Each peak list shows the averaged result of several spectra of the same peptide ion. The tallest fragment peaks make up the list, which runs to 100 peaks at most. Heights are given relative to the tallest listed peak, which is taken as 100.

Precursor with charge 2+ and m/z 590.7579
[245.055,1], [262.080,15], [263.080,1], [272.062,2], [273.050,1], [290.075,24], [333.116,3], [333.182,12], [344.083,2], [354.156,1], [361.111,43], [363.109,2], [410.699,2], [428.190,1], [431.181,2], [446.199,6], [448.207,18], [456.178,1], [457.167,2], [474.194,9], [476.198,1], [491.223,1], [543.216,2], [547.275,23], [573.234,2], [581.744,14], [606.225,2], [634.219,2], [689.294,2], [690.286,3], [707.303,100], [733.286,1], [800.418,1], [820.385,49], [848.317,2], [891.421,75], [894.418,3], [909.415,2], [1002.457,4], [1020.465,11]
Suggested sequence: C(+57.02)EAIC(+57.02)VDGTR [0.99]
Mods: carbamidomethylation on C1 and carbamidomethylation on C5
Formula: C45H77N15O18S2
Monoisotopic mass: 1179.5012 Da
Matched intensity: 95%
Matched peaks:
| m/z | ion |
|---|---|
| 333.182 | y3 |
| 448.207 | y4 |
| 547.275 | y5 |
| 707.303 | y6 |
| 354.156 | y6^2+ |
| 820.385 | y7 |
| 410.699 | y7^2+ |
| 891.421 | y8 |
| 1020.465 | y9 |
| 290.075 | b2 |
| 361.111 | b3 |
| 474.194 | b4 |
| 634.219 | b5 |
| 733.286 | b6 |
| 848.317 | b7 |
| 431.181 | y4-NH3 |
| 689.294 | y6-H2O |
| 690.286 | y6-NH3 |
| 1002.457 | y9-H2O |
| 272.062 | b2-H2O |
| 456.178 | b4-H2O |
| 262.080 | a2 |
| 333.116 | a3 |
| 446.199 | a4 |
| 606.225 | a5 |
| 581.744 | precursor-H2O^2+ |
| 263.080 | a2 M+1 |

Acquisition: Organism: Zea mays. The fragmentation method was CID.